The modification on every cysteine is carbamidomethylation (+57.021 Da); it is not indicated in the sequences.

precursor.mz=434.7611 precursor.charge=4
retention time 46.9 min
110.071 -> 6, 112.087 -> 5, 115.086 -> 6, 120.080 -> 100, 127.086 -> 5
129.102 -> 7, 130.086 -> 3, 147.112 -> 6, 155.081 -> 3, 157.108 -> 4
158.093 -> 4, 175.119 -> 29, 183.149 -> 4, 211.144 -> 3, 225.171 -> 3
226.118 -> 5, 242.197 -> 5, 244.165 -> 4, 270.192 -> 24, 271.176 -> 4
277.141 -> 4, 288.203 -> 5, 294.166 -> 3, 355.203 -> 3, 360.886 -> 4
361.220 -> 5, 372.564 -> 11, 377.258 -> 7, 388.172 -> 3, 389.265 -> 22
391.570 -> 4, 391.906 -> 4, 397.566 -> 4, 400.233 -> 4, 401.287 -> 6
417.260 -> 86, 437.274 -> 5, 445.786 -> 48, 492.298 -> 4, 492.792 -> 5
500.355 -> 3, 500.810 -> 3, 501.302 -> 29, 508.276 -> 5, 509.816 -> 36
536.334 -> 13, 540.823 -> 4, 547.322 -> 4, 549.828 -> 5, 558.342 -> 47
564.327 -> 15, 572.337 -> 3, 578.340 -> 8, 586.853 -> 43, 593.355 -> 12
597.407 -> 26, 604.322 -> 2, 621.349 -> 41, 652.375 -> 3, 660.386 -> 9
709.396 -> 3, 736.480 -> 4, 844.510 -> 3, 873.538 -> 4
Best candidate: RLFFGPQHRPVILR
Assignment confidence: 99%
PTMs: none | Elemental formula: C82H130N26O16 | Precursor mass error: -0.3 ppm | Bond coverage: 12 of 13 | Taxon: Homo sapiens | Residues the ladder does not order: R1-L2
Fragment matches:
110.071 -> 6 = imm(H), 112.087 -> 5 = imm(R-NH3), 115.086 -> 6 = unknown, 120.080 -> 100 = imm(F), 127.086 -> 5 = b2-NH3^2+
129.102 -> 7 = unknown, 130.086 -> 3 = unknown, 147.112 -> 6 = unknown, 155.081 -> 3 = int. GP, 157.108 -> 4 = y1-H2O
158.093 -> 4 = y1-NH3, 175.119 -> 29 = y1, 183.149 -> 4 = unknown, 211.144 -> 3 = unknown, 225.171 -> 3 = unknown
226.118 -> 5 = int. PQ, 242.197 -> 5 = a2, 244.165 -> 4 = unknown, 270.192 -> 24 = b2, 271.176 -> 4 = y2-NH3
277.141 -> 4 = unknown, 288.203 -> 5 = y2, 294.166 -> 3 = int. HR, 355.203 -> 3 = unknown, 360.886 -> 4 = unknown
361.220 -> 5 = unknown, 372.564 -> 11 = y9^3+, 377.258 -> 7 = y6^2+, 388.172 -> 3 = unknown, 389.265 -> 22 = a3
391.570 -> 4 = y10^3+, 391.906 -> 4 = y10^3+ M+1, 397.566 -> 4 = unknown, 400.233 -> 4 = b3-NH3, 401.287 -> 6 = y3
417.260 -> 86 = b3, 437.274 -> 5 = y7-NH3^2+, 445.786 -> 48 = y7^2+, 492.298 -> 4 = unknown, 492.792 -> 5 = unknown
500.355 -> 3 = y4, 500.810 -> 3 = unknown, 501.302 -> 29 = y8-NH3^2+, 508.276 -> 5 = unknown, 509.816 -> 36 = y8^2+
536.334 -> 13 = a4, 540.823 -> 4 = unknown, 547.322 -> 4 = unknown, 549.828 -> 5 = y9-NH3^2+, 558.342 -> 47 = y9^2+
564.327 -> 15 = b4, 572.337 -> 3 = unknown, 578.340 -> 8 = y10-NH3^2+, 586.853 -> 43 = y10^2+, 593.355 -> 12 = a5
597.407 -> 26 = y5, 604.322 -> 2 = b5-NH3, 621.349 -> 41 = b5, 652.375 -> 3 = unknown, 660.386 -> 9 = y11^2+
709.396 -> 3 = unknown, 736.480 -> 4 = y6-NH3, 844.510 -> 3 = unknown, 873.538 -> 4 = y7-NH3

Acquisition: The origin of the sample is Homo sapiens. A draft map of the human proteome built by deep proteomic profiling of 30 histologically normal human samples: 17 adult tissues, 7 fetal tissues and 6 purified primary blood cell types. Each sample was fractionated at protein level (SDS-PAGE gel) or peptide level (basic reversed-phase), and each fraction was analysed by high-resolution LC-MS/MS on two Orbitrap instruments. Recorded for this sample: clinical group: histologically normal; time: adult; material: B cells; extract: SDS-PAGE gel protein fractionation; method: gel fractionation, LTQ Orbitrap Elite; fraction: 11. Ion dissociation was performed by HCD.